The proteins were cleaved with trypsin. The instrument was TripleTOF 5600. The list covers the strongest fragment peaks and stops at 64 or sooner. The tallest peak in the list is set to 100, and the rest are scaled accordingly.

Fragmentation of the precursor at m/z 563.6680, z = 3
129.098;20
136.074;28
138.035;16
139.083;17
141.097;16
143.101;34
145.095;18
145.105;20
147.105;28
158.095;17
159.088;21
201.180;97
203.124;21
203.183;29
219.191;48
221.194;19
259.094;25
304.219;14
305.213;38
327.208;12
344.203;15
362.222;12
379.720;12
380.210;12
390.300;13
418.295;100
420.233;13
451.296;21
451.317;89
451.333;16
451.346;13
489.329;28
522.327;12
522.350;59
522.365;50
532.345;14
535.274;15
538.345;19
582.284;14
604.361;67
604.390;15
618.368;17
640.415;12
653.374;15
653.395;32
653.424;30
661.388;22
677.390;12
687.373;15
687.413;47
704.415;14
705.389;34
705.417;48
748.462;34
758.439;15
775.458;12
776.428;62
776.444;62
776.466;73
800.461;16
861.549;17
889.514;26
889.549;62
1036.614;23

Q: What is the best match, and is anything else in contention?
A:
1. [iTRAQ8plex]-LADTALFMAK[iTRAQ8plex] [99%]

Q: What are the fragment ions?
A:
305.213: cleaved tag
327.208: y3^2
390.300: a1
418.295: b1
451.317: y1
489.329: b2
522.350: y2
604.361: b3
653.395: y3
705.417: b4
758.439: b5-H2O
776.444: b5
800.461: y4
889.514: b6
1036.614: b7